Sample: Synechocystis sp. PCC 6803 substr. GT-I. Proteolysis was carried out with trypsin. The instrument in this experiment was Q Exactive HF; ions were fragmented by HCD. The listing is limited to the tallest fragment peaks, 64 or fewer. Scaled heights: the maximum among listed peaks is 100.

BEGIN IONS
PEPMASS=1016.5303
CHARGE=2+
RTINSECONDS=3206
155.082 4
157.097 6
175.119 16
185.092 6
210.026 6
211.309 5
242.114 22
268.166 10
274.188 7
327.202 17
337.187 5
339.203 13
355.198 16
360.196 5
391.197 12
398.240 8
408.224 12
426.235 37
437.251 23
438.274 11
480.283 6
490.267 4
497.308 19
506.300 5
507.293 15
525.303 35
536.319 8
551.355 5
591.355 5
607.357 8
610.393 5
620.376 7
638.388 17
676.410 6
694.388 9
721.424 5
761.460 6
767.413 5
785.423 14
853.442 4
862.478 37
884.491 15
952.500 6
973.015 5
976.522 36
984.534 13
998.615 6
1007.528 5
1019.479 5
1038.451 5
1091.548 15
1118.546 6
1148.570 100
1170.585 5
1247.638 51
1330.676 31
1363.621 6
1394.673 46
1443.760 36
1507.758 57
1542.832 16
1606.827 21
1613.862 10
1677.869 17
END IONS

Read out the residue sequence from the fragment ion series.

A precursor at m/z 1016.5303 with charge 2+ means a neutral mass of 2031.046 Da.

y ladder from the C-terminus, baseline water + proton = 19.018:
y1 175.119: +156.101 = R
y2 274.188: +99.069 = V
y3 437.251: +163.063 = Y
y4 536.319: +99.068 = V
y5 607.357: +71.038 = A
y6 694.388: +87.031 = S
y8 862.478: +168.090 = maybe A + P; order not shown
y9 976.522: +114.044 = N
y10 1091.548: +115.026 = D
y11 1148.570: +57.022 = G
y12 1247.638: +99.068 = V
y13 1394.673: +147.035 = M(+15.99)
y14 1507.758: +113.085 = L/I
y15 1606.827: +99.069 = V
y16 1677.869: +71.042 = A
Taking the last y ion from MH+ leaves 354.18 = an unresolved gap

b ions in order from the N-terminus, measured from a proton (1.007):
b2 185.092: +184.085 = maybe P + S; order not shown
b3 242.114: +57.022 = G
b4 355.198: +113.084 = L/I
b5 426.235: +71.037 = A
b6 525.303: +99.068 = V
b7 638.388: +113.085 = L/I
b8 785.423: +147.035 = M(+15.99)
b9 884.491: +99.068 = V
b? 1170.585: +286.094 = an unresolved gap

Putting the steps together: {184.085}GLAVLM(+15.99)VGDN{168.090}SAVYVR. This is not a full sequence. Each L may be isoleucine.

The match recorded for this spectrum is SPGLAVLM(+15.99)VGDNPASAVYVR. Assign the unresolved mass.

Gap 184.085 -> SP (184.085)
Gap 168.090 -> PA (168.090)
The peptide's calculated mass is 2031.046 Da.

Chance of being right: 99%
Fragment ions: internal PG at 155.082 | a2 at 157.097 | y1 at 175.119 | b2 at 185.092 | b3 at 242.114 | internal PGL at 268.166 | y2 at 274.188 | a4 at 327.202 | b4-H2O at 337.187 | internal PGLA at 339.203 | b4 at 355.198 | internal VLM(+15.99) at 360.196 | a5 at 398.240 | b5-H2O at 408.224 | b5 at 426.235 | y3 at 437.251 | internal PGLAV at 438.274 | a6 at 497.308 | b6-H2O at 507.293 | b6 at 525.303 | y4 at 536.319 | internal PGLAVL at 551.355 | y5 at 607.357 | a7 at 610.393 | b7-H2O at 620.376 | b7 at 638.388 | y6 at 694.388 | b8-CH4SO at 721.424 | b8-H2O at 767.413 | b8 at 785.423 | y8 at 862.478 | b9 at 884.491 | y19^2+ at 973.015 | y9 at 976.522 | p-CH4SO^2+ at 984.534 | p-H2O^2+ at 1007.528 | y10 at 1091.548 | y11 at 1148.570 | b12 at 1170.585 | y12 at 1247.638 | y13-CH4SO at 1330.676 | y13 at 1394.673 | y14-CH4SO at 1443.760 | y14 at 1507.758 | y15-CH4SO at 1542.832 | y15 at 1606.827 | y16-CH4SO at 1613.862 | y16 at 1677.869